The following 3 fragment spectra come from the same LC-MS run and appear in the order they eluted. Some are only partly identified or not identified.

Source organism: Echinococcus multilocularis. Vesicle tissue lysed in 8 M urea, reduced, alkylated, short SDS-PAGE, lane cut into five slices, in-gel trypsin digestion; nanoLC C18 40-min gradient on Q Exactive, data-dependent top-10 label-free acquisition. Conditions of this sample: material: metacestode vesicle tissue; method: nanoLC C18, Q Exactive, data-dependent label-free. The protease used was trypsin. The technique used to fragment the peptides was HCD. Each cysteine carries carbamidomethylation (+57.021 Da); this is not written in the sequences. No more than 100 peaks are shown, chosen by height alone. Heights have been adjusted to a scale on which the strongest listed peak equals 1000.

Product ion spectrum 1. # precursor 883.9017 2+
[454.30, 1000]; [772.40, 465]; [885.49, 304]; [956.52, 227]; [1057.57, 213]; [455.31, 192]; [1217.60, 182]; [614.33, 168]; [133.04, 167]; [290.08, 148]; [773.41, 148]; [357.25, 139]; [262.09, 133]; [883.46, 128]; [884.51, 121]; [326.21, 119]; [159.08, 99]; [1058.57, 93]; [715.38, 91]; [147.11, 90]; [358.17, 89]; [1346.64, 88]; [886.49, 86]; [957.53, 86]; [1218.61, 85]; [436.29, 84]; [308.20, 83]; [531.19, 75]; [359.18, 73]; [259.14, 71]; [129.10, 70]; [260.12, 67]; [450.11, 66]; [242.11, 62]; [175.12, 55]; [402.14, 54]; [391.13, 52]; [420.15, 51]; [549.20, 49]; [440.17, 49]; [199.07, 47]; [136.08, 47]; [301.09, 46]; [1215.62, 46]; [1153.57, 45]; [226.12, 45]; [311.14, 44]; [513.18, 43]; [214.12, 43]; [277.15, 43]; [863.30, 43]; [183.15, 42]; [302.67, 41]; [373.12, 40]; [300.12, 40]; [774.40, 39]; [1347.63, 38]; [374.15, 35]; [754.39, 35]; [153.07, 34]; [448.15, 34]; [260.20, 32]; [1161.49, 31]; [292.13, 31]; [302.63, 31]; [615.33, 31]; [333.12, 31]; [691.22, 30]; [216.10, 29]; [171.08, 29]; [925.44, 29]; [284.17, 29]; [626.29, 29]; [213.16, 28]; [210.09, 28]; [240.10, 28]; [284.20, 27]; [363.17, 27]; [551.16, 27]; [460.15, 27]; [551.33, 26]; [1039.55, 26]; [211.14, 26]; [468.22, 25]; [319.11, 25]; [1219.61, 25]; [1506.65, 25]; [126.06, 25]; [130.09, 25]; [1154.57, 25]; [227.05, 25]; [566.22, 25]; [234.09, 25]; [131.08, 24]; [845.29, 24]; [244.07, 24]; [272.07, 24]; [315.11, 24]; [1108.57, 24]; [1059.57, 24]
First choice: TGTCECTALGTCPPIK via the M+1 peak
Confidence: secure
Not ruled out: none
Chemical formula: C71H120N20O26S3 | Monoisotopic mass: 1764.7845 Da
Assigned peaks:
ion	m/z
y1-H2O	129.10
y1-NH3	130.09
a2	131.08
Imm-C(cam)	133.04
y1	147.11
b2	159.08
internal-PI-CO	183.15
internal-PI	211.14
internal-TC-CO	234.09
b3-H2O	242.11
internal-TC-H2O	244.07
b3	260.12
y2	260.20
internal-TC	262.09
internal-CE-H2O	272.07
internal-CE	290.08
internal-GTC-H2O	301.09
internal-PPI	308.20
internal-CTA-H2O	315.11
internal-GTC	319.11
internal-CTA	333.12
y3	357.25
internal-TCE-H2O	373.12
internal-TCE	391.13
b4-H2O	402.14
b4	420.15
y4-H2O	436.29
internal-GTCE	448.15
internal-CEC	450.11
y4	454.30
y4 isotope	455.31
internal-CPPI	468.22
b5-H2O	531.19
b5	549.20
internal-TCEC	551.16
y5	614.33
y5 isotope	615.33
b6-H2O	691.22
y6	715.38
y7-H2O	754.39
y7	772.40
y7 isotope	773.41
b8-H2O	863.30
y9	956.52
y9 isotope	957.53
y10-H2O	1039.55
y10	1057.57
y10 isotope	1058.57
y10 2nd isotope	1059.57
y11	1217.60
y11 isotope	1218.61
y11 2nd isotope	1219.61
y12	1346.64

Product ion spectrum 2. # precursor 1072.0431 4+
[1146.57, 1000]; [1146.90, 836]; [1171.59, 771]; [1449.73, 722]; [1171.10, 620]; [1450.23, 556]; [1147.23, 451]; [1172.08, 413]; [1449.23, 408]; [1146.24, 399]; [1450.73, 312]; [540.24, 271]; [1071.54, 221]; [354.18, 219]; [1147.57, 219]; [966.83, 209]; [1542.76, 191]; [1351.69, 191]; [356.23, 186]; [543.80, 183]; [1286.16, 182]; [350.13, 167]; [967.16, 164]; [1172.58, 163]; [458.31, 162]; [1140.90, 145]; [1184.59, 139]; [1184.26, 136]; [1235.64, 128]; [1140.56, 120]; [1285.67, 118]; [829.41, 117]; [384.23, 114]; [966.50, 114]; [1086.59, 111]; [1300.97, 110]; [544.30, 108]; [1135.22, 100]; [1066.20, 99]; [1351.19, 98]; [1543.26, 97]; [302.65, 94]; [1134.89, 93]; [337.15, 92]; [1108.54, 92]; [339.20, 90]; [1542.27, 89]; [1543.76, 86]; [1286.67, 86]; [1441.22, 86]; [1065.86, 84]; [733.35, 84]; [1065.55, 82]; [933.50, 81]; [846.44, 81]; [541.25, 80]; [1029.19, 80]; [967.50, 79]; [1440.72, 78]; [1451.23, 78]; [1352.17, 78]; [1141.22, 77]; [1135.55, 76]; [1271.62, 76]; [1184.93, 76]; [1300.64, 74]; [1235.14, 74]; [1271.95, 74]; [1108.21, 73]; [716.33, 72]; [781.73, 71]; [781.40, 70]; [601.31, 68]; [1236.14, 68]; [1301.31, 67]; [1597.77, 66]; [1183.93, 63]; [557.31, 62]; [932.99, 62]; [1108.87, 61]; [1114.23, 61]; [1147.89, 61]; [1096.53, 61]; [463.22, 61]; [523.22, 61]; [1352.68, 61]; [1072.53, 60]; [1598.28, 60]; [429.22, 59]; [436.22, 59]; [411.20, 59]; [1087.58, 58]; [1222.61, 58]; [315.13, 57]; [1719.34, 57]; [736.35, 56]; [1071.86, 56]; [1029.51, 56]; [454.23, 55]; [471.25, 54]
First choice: VGNLSFDLPQQGEPVMTKPYSEHTAQIIDEEVRDLVAR via the M+3 peak
Confidence: favoured
Not ruled out: VGNLSFDLPQ(+0.98)QGEPVMTKPYSEHTAQIIDEEVRDLVAR via the M+2 peak (outside chance); VGNLSFDLPQQ(+0.98)GEPVMTKPYSEHTAQIIDEEVRDLVAR via the M+2 peak (outside chance)
Deamidation and a 13C precursor both add about 1 Da.
Assigned peaks under the best match:
ion	m/z
internal-QGE	315.13
internal-LPQ	339.20
internal-SFD	350.13
internal-PQQ	354.18
a4	356.23
b4	384.23
internal-PVMT	429.22
b5-NH3	454.23
y4	458.31
internal-LSFD	463.22
b5	471.25
internal-PQQGE	540.24
internal-PQQGE isotope	541.25
y9++	543.80
y9++ isotope	544.30
internal-PVMTK	557.31
y10++	601.31
b7-NH3	716.33
b7	733.35
b8-NH3	829.41
b8	846.44
y16++	932.99
y16++ isotope	933.50
y25+++	966.50
y25+++ isotope	966.83
y25+++ 2nd isotope	967.16
y25+++ 3rd isotope	967.50
y9	1086.59
y30+++	1146.24
y30+++ isotope	1146.57
y30+++ 2nd isotope	1146.90
y30+++ 3rd isotope	1147.23
y20++	1171.10
y31+++	1183.93
y31+++ isotope	1184.26
y31+++ 2nd isotope	1184.59
y31+++ 3rd isotope	1184.93
y21++	1235.14
y21++ isotope	1235.64
y21++ 2nd isotope	1236.14
y22++	1285.67
y22++ isotope	1286.16
y22++ 2nd isotope	1286.67
y23++	1351.19
y23++ isotope	1351.69
y25++	1449.23
y25++ isotope	1449.73
y25++ 2nd isotope	1450.23
y25++ 3rd isotope	1450.73
y27++	1542.27
y27++ isotope	1542.76
y27++ 2nd isotope	1543.26
y27++ 3rd isotope	1543.76
y28-NH3++	1597.77
y28-NH3++ isotope	1598.28
b31-NH3++	1719.34

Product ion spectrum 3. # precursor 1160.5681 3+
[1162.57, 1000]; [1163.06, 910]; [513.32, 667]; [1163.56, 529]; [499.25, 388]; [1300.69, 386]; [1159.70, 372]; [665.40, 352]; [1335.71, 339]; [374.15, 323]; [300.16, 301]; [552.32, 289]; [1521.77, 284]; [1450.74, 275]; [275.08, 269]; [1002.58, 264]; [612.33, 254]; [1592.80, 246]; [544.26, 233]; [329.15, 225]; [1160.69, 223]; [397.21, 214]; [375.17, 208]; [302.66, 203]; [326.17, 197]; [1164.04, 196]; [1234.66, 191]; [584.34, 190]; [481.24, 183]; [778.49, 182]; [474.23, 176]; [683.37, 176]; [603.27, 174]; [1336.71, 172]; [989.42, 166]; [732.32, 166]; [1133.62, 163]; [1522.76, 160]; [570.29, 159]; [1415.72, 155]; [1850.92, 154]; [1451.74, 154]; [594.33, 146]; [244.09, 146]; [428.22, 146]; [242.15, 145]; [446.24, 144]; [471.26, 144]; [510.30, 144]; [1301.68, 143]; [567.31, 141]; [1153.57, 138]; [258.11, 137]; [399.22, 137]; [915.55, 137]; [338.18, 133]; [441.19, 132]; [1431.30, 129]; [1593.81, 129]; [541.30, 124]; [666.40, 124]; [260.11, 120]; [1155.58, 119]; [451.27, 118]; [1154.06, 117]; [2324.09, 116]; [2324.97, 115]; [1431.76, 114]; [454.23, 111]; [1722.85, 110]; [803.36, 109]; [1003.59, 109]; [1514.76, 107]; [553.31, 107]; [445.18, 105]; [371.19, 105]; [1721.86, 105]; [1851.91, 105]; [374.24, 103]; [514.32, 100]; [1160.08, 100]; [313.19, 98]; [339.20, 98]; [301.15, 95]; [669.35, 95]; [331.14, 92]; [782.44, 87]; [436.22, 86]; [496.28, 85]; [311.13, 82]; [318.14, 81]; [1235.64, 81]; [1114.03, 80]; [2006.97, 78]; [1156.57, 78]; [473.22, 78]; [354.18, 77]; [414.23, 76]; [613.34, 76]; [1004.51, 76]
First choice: AAGELGIAVCNVPGYGVEEAADTTMSHILTLYR via the M+1 peak
Confidence: probable
Not ruled out: AAGELGIAVCN(+0.98)VPGYGVEEAADTTMSHILTLYR (outside chance)
Deamidation and a 13C precursor both add about 1 Da.
Chemical formula: C151H240N40O50S2 | Monoisotopic mass: 3477.6908 Da
Assigned peaks under the best match:
ion	m/z
internal-GIA	242.15
internal-AGE	258.11
internal-VC	260.11
internal-CN	275.08
internal-GEL	300.16
a4	301.15
b4-H2O	311.13
internal-PGY	318.14
b4	329.15
internal-AVC	331.14
y2	338.18
internal-VCN	374.15
internal-PGYG	375.17
y3	451.27
a6	471.26
internal-VCNV	473.22
internal-PGYGV	474.23
b6-H2O	481.24
b6	499.25
y4	552.32
y9++	567.31
a7	584.34
b7-H2O	594.33
internal-PGYGVE	603.27
b7	612.33
y5	665.40
y5 isotope	666.40
b8	683.37
y6	778.49
b9	782.44
y7	915.55
y8	1002.58
y8 isotope	1003.59
y20++	1114.03
y9	1133.62
y21-H2O++	1153.57
y21-H2O++ isotope	1154.06
b12	1155.58
b12 isotope	1156.57
y21++	1162.57
y21++ isotope	1163.06
y21++ 2nd isotope	1163.56
y10	1234.66
y11	1335.71
y11 isotope	1336.71
y12	1450.74
y12 isotope	1451.74
y13	1521.77
y13 isotope	1522.76
y14	1592.80
y14 isotope	1593.81
y15	1721.86
y16	1850.92
y18	2006.97
y21	2324.09